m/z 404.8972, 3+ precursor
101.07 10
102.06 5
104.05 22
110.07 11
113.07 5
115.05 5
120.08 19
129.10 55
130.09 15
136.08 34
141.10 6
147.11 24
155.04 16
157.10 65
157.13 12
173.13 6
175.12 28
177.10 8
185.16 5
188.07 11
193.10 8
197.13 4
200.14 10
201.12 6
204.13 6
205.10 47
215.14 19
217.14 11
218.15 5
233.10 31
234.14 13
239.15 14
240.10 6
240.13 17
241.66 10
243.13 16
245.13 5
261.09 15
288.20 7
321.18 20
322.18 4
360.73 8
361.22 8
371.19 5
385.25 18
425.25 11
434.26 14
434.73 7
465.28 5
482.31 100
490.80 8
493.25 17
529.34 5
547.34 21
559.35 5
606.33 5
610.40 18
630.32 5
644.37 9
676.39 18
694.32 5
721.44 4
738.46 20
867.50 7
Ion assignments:
101.07 → imm(Q)
104.05 → imm(M)
175.12 → y1
205.10 → a2
233.10 → b2
241.66 → y4(2+)
288.20 → y2
361.22 → y6-17(2+)
371.19 → internal LQ[Deamidated]Q
385.25 → y3
465.28 → y4-17
482.31 → y4
490.80 → y8(2+)
610.40 → y5
721.44 → y6-17
738.46 → y6
867.50 → y7
Peptide call: TMLQ[Deamidated]QKPPIR - very strong
Modified residues: deamidation on Q4; Elemental formula: C53H93N15O15S; Monoisotopic mass: 1211.6696 Da; Precursor error: +0.1 ppm; Intensity explained: 36%; Bonds covered: 8 of 9; Residues the ladder does not order: T1-M2

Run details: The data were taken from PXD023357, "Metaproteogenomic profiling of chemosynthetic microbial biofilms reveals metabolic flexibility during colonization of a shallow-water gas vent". Conditions of this sample: organism: microbial mat metagenome (Epsilon- and Gammaproteobacteria); material: filamentous microbial biofilm; setting: shallow-water marine gas vent, about 3 m depth; extract: total protein, Laemmli buffer and urea, in-gel trypsin digest; method: label-free nanoLC-MS/MS, C18, Q Exactive HF, data-dependent acquisition. The protease here was trypsin.